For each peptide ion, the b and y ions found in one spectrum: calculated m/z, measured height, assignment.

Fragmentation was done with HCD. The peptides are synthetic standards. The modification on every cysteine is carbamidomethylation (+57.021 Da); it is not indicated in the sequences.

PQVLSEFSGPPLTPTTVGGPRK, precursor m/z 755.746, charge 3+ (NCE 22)
147.113/0.15 (y1),
226.119/0.97 (b2),
325.187/0.52 (b3),
438.271/0.36 (b4),
456.767/0.52 (y9++),
507.291/0.18 (y10++),
514.310/0.14 (y5),
654.346/0.30 (b6),
660.885/0.82 (y13++),
689.396/0.44 (y14++),
732.912/0.46 (y15++),
801.414/0.26 (b7),
806.446/0.78 (y16++),
888.446/0.25 (b8),
912.526/0.81 (y9),
914.484/1.00 (y18++),
945.468/0.44 (b9),
971.026/0.68 (y19++),
1013.574/0.30 (y10),
1020.560/0.91 (y20++)

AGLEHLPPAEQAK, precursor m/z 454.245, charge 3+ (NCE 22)
129.066/0.11 (b2),
147.113/0.02 (y1),
218.150/0.01 (y2),
238.129/0.01 (y4++),
242.150/0.03 (b3),
254.629/0.01 (b5++),
311.171/0.09 (b6++),
322.174/0.07 (y6++),
346.208/0.07 (y3),
359.698/0.29 (b7++),
370.701/0.82 (y7++),
408.224/0.06 (b8++),
427.243/0.02 (y8++),
443.743/0.04 (b9++),
475.251/0.12 (y4),
495.772/0.08 (y9++),
508.251/0.16 (b5),
546.288/0.24 (y5),
560.293/0.19 (y10++),
572.293/0.01 (b11++),
616.835/0.42 (y11++),
621.336/0.57 (b6),
643.341/0.79 (y6),
645.346/1.00 (y12++),
718.388/0.07 (b7),
740.394/0.41 (y7),
815.441/0.01 (b8),
853.478/0.03 (y8),
886.478/0.01 (b9),
990.537/0.01 (y9),
1143.579/0.01 (b11)

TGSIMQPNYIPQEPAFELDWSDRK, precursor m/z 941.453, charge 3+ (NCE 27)
147.113/0.02 (y1),
159.076/0.04 (b2),
246.108/0.19 (b3),
303.214/0.12 (y2),
346.180/0.03 (y5++),
359.193/0.15 (b4),
418.241/0.01 (y3),
490.233/0.12 (b5),
505.273/0.05 (y4),
524.757/0.01 (y8++),
598.291/0.05 (y9++),
618.292/0.16 (b6),
682.336/0.19 (y11++),
691.352/0.20 (y5),
715.344/0.02 (b7),
746.857/0.03 (y12++),
806.379/0.07 (y6),
810.886/0.01 (y13++),
829.387/0.01 (b8),
859.413/0.79 (y14++),
915.955/0.16 (y15++),
919.463/0.07 (y7),
992.451/0.06 (b9),
997.486/0.05 (y16++),
1048.506/0.08 (y8),
1054.508/0.04 (y17++),
1103.034/1.00 (y18++),
1105.535/0.10 (b10),
1167.063/0.06 (y19++),
1195.574/0.06 (y9),
1232.584/0.10 (y20++),
1266.611/0.03 (y10),
1332.642/0.01 (y22++),
1363.664/0.34 (y11),
1459.689/0.01 (b13),
1492.707/0.08 (y12),
1620.765/0.03 (y13),
1717.818/0.51 (y14),
1830.902/0.02 (y15)

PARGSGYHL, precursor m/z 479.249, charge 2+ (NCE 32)
132.102/0.01 (y1),
169.097/0.01 (b2),
269.161/0.20 (y2),
325.198/0.03 (b3),
345.172/0.01 (b7++),
413.701/0.26 (b8++),
430.722/0.01 (y8++),
526.273/0.11 (b6),
633.299/0.02 (y6),
689.337/1.00 (b7),
826.395/0.05 (b8),
860.437/0.02 (y8)

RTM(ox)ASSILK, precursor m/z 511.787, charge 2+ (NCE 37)
147.113/1.00 (y1),
238.618/0.03 (b4++),
260.197/0.53 (y2),
282.134/0.04 (b5++),
325.650/0.01 (b6++),
373.281/0.02 (y3),
405.191/0.05 (b3),
460.313/0.02 (y4),
476.229/0.10 (b4),
547.345/0.01 (y5),
563.261/0.09 (b5),
618.382/0.01 (y6),
650.293/0.81 (b6),
763.377/0.84 (b7),
866.465/0.01 (y8),
876.461/0.18 (b8)

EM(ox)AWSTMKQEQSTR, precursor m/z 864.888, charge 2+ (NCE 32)
175.119/0.11 (y1),
277.085/0.33 (b2),
348.122/0.42 (b3),
363.199/0.15 (y3),
491.257/0.20 (y4),
554.774/0.10 (y9++),
598.290/0.19 (y10++),
620.300/0.23 (y5),
691.330/0.26 (y11++),
726.849/0.38 (y12++),
748.358/0.43 (y6),
800.366/0.16 (y13++),
876.453/0.49 (y7),
1007.494/0.33 (y8),
1108.542/0.49 (y9),
1195.574/1.00 (y10),
1381.653/0.37 (y11),
1452.690/0.18 (y12)

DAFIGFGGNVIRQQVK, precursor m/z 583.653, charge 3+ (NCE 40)
147.113/0.65 (y1),
187.071/0.68 (b2),
246.181/0.28 (y2),
334.140/0.68 (b3),
374.240/0.06 (y3),
447.224/0.04 (b4),
492.801/0.04 (y8++),
502.298/0.06 (y4),
504.245/0.09 (b5),
521.312/0.08 (y9++),
549.823/0.53 (y10++),
623.357/0.34 (y11++),
651.867/1.00 (y12++),
658.399/0.31 (y5),
708.410/0.24 (y13++),
771.484/0.45 (y6),
870.552/0.19 (y7),
984.595/0.16 (y8),
1041.616/0.21 (y9),
1098.638/0.60 (y10),
1302.728/0.13 (y12)

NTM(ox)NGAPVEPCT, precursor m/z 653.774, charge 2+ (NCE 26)
120.066/0.01 (y1),
280.096/0.14 (y2),
377.149/1.00 (y3),
506.192/0.11 (y4),
534.198/0.02 (b5),
605.235/0.23 (b6),
702.313/0.39 (y6),
773.350/0.02 (y7),
801.356/0.06 (b8),
930.399/0.19 (b9)

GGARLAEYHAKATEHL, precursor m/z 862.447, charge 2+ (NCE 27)
269.161/0.82 (y2),
398.203/0.16 (y3),
499.251/0.18 (y4),
570.288/0.37 (y5),
655.352/0.25 (b7),
728.371/0.26 (b14++),
796.900/1.00 (b15++),
818.416/0.13 (b8),
955.474/0.19 (b9),
1026.512/0.19 (b10),
1154.607/0.27 (b11),
1225.644/0.24 (b12),
1326.691/0.16 (b13),
1455.734/0.38 (b14)

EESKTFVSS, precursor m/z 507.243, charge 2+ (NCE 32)
106.050/0.53 (y1),
193.082/1.00 (y2),
259.092/0.07 (b2),
292.150/0.04 (y3),
346.124/0.02 (b3),
474.219/0.02 (b4),
575.267/0.04 (b5),
722.336/0.09 (b6),
755.393/0.14 (y7),
821.404/0.06 (b7),
884.436/0.01 (y8),
908.436/0.01 (b8)

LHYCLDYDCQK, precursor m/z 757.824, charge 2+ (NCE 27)
147.113/0.04 (y1),
251.150/0.95 (b2),
275.171/0.03 (y2),
414.214/0.29 (b3),
435.202/0.15 (y3),
540.726/0.01 (b8++),
550.229/0.07 (y4),
551.221/0.01 (y8++),
574.244/0.07 (b4),
632.752/0.02 (y9++),
687.328/0.05 (b5),
701.282/0.60 (y10++),
713.292/0.17 (y5),
802.355/0.10 (b6),
828.319/0.14 (y6),
941.403/0.12 (y7),
965.419/0.03 (b7),
1080.446/0.08 (b8),
1101.434/0.34 (y8),
1240.476/0.04 (b9),
1264.497/1.00 (y9),
1368.535/0.03 (b10)